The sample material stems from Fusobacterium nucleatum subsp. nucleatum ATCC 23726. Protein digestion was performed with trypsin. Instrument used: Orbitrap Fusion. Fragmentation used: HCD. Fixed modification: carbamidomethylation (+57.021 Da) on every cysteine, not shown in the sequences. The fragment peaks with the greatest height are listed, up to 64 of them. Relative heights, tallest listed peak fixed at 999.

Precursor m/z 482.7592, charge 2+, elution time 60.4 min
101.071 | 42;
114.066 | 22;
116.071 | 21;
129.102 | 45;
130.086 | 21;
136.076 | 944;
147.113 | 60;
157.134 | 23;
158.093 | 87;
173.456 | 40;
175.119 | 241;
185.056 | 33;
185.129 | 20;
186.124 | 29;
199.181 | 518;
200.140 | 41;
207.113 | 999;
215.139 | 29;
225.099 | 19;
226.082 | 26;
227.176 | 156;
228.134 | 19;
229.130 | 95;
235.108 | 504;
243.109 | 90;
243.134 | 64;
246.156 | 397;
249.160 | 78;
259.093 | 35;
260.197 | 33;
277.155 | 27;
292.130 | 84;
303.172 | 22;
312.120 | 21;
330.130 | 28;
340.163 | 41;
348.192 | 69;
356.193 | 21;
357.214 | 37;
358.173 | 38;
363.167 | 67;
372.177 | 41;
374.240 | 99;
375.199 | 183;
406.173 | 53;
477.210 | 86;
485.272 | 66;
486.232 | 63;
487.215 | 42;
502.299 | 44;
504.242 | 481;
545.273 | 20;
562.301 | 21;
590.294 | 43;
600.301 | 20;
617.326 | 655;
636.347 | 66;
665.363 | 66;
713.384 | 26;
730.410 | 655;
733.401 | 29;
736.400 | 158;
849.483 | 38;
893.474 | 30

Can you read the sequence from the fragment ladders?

Neutral precursor mass: 963.504 Da, from m/z 482.7592 at charge 2+.

Starting from water plus a proton (19.018), the y series reads from the C-terminus:
y1 175.119: +156.101 = R
y2 246.156: +71.037 = A
y3 375.199: +129.043 = E
y4 504.242: +129.043 = E
y5 617.326: +113.084 = L/I
y6 730.410: +113.084 = L/I
y7 893.474: +163.064 = Y
Beyond the last y ion, up to the whole peptide (MH+): 71.04 = A

b series (read from the N-terminus; start 1.007, a proton):
b2 235.108: +234.101 = a mass that would fit A + Y, or F + S, or H + P
b3 348.192: +113.084 = L/I

Peptide matched to the spectrum: AYLIEEAR, computed mass 963.503 Da. The ladders do not distinguish L from I.

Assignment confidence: 0.99
Annotated peaks: 207.113 -> a2; 136.076 -> Y immonium; 617.326 -> y5; 730.410 -> y6; 235.108 -> b2; 504.242 -> y4; 246.156 -> y2; 175.119 -> y1; 375.199 -> y3; 229.130 -> y2-NH3; 158.093 -> y1-NH3; 249.160 -> internal-YL-CO; 348.192 -> b3; 243.134 -> internal-IE; 486.232 -> y4-H2O; 487.215 -> y4-NH3; 372.177 -> internal-IEE; 358.173 -> y3-NH3; 259.093 -> internal-EE; 893.474 -> y7; 215.139 -> internal-IE-CO; 330.130 -> internal-EEA; 277.155 -> internal-YL; 713.384 -> y6-NH3; 312.120 -> internal-EEA-H2O; 600.301 -> y5-NH3
Probably mixed in: ILAYQNIK [z=2] - 147.113 -> y1; 227.176 -> b2; 260.197 -> y2; 374.240 -> y3; 502.299 -> y4; 665.363 -> y5; 736.400 -> y6; 849.483 -> y7